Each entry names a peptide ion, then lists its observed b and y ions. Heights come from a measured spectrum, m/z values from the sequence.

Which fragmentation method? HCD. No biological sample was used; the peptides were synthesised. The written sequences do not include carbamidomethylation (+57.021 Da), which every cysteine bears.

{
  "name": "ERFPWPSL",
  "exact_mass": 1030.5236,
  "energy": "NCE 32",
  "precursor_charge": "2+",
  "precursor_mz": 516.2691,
  "peakList": [[132.102, 7, "y1"], [219.134, 10, "y2"], [286.151, 8, "b2"], [316.187, 44, "y3"], [433.219, 13, "b3"], [530.272, 6, "b4"], [716.352, 100, "b5"], [900.436, 7, "b7"]]
}

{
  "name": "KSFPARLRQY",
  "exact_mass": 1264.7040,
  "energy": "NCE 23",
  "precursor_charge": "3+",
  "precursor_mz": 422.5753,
  "peakList": [[368.217, 3, "y5++"], [452.262, 5, "y7++"], [525.796, 16, "y8++"], [569.312, 100, "y9++"]]
}

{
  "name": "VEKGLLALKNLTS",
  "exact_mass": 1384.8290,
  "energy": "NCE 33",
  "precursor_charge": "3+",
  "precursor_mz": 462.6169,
  "peakList": [[106.050, 100, "y1"], [207.098, 26, "y2"], [229.118, 32, "b2"], [320.705, 5, "b6++"], [356.224, 27, "b7++"], [357.213, 6, "b3"], [414.235, 13, "b4"], [434.225, 1, "y4"], [476.813, 8, "b9++"], [527.319, 42, "b5"], [533.835, 27, "b10++"], [562.320, 28, "y5"], [579.366, 3, "y11++"], [590.377, 12, "b11++"], [640.403, 28, "b6"], [643.888, 1, "y12++"], [675.404, 16, "y6"], [711.440, 28, "b7"], [746.441, 12, "y7"], [824.524, 23, "b8"], [952.619, 8, "b9"], [1066.662, 3, "b10"]]
}

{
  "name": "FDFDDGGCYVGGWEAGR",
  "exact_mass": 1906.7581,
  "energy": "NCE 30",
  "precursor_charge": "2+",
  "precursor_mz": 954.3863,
  "peakList": [[175.119, 15, "y1"], [232.140, 14, "y2"], [263.103, 35, "b2"], [303.178, 22, "y3"], [432.220, 18, "y4"], [525.198, 7, "b4"], [618.299, 8, "y5"], [640.225, 5, "b5"], [675.321, 19, "y6"], [732.342, 100, "y7"], [754.268, 2, "b7"], [831.411, 41, "y8"], [994.474, 34, "y9"], [1154.505, 20, "y10"], [1211.526, 20, "y11"], [1268.548, 39, "y12"], [1383.575, 20, "y13"], [1498.602, 13, "y14"], [1645.670, 2, "y15"]]
}

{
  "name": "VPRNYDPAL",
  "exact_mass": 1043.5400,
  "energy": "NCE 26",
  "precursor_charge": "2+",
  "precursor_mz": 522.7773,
  "peakList": [[132.102, 15, "y1"], [197.128, 1, "b2"], [203.139, 5, "y2"], [300.192, 41, "y3"], [373.185, 25, "b6++"], [415.219, 3, "y4"], [421.711, 40, "b7++"], [457.230, 35, "b8++"], [473.243, 7, "y8++"], [630.336, 6, "b5"], [745.363, 100, "b6"], [842.416, 5, "b7"], [848.426, 3, "y7"], [913.453, 40, "b8"], [945.479, 9, "y8"]]
}